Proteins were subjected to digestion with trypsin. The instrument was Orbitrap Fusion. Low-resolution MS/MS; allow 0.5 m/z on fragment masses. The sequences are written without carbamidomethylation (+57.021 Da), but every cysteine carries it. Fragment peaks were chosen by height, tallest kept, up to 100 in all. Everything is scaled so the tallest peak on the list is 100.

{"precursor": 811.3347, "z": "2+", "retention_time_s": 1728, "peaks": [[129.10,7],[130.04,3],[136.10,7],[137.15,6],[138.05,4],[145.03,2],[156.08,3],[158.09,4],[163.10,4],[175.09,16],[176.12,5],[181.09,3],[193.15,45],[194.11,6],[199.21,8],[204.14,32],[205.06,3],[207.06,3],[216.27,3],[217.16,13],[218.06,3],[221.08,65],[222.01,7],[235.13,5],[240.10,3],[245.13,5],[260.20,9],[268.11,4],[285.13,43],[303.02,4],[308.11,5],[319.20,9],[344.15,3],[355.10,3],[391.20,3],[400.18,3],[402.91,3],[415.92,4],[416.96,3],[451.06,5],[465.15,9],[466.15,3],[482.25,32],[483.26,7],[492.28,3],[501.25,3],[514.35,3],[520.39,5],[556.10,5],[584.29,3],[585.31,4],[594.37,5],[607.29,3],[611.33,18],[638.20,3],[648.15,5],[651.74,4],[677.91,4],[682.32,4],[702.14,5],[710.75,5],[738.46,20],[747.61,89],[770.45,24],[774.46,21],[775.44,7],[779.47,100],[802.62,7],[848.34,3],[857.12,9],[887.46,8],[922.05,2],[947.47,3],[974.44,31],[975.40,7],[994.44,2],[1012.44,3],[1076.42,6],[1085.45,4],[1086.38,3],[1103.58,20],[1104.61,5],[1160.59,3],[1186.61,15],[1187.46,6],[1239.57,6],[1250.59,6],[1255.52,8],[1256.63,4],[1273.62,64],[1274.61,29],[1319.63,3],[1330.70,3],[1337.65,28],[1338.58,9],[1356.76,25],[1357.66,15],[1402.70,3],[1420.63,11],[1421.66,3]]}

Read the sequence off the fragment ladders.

Neutral precursor mass: 1620.655 Da, from m/z 811.3347 at charge 2+.

y series read C-terminus first; origin at water plus a proton (19.018):
y1 175.09: +156.07 = R
y3 319.20: +144.11 = possibly G + S
y4 482.25: +163.05 = Y
y5 611.33: +129.08 = E
y6 774.46: +163.13 = Y
y7 887.46: +113.00 = L/I
y8 974.44: +86.98 = S
y9 1103.58: +129.14 = E
y10 1250.59: +147.01 = a mass that would fit F, or M(+15.99)
y11 1337.65: +87.06 = S
From the final y ion to the full peptide (MH+): 284.01 = possibly F + H, or H + M(+15.99), or K/Q + R

From a start of one proton (1.007), the b ions read from the N-terminal end:
b2 285.13: +284.12 = possibly F + H, or H + M(+15.99), or K/Q + R
b 648.15: +363.02 = a gap that this step does not resolve
b 848.34: +200.19 = possibly A + E, or L/I + S, or T + V

Putting the steps together: [284.12]S[147.01]ESLYEY[144.11]R. This is not a full sequence. Leu and Ile weigh the same, so both are written L.

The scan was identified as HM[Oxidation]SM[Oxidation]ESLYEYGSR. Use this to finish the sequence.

The gap of 284.12 is HM[Oxidation], calculated 284.094.
The gap of 147.01 is M[Oxidation], calculated 147.035.
The gap of 144.11 is GS, calculated 144.053.
Calculated mass 1620.655 Da; observed 1620.655 Da.

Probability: 99%
What each peak is: 175.09 y1 | 319.20 y3 | 482.25 y4 | 611.33 y5 | 774.46 y6 | 887.46 y7 | 974.44 y8 | 1103.58 y9 | 1250.59 y10 | 1337.65 y11 | 285.13 b2 | 648.15 b5 | 848.34 b7 | 158.09 y1-NH3 | 245.13 y2-NH3 | 465.15 y4-NH3 | 594.37 y5-NH3 | 1085.45 y9-H2O | 1319.63 y11-H2O | 501.25 b4-H2O | 344.15 a3 | 136.10 immonium Y | 466.15 y4-NH3 M+1 | 483.26 y4 M+1 | 775.44 y6 M+1 | 975.40 y8 M+1 | 1086.38 y9-H2O M+1 | 1104.61 y9 M+1 | 1338.58 y11 M+1